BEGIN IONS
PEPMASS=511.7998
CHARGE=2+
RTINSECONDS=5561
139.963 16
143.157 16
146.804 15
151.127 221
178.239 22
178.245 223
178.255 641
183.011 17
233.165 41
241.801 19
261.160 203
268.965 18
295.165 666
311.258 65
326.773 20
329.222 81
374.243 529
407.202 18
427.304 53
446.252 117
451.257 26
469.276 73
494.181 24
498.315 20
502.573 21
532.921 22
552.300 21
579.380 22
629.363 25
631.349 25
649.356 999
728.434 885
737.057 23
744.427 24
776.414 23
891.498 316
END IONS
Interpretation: FLLPTGVYL [0.99]
Mods: none | Molecular formula: C52H79N9O12 | Precursor mass error: +0.2 ppm | Intensity explained: 68% | Protein: Phosphatidylinositol 4,5-bisphosphate 3-kinase catalytic subunit delta isoform (PIK3CD, O00329) | Protein positions: 24-32 | Protein's organism: Homo sapiens | Neutral mass: 1021.585 Da
Peak identities:
233.165  a2
261.160  b2
295.165  y2
374.243  b3
451.257  y4
552.300  y5
629.363  b6
631.349  y6-18
649.356  y6
728.434  b7
744.427  y7-18
891.498  b8

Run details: Sample from Homo sapiens. Enzyme field: none; sample not digested. Fragmentation by CID.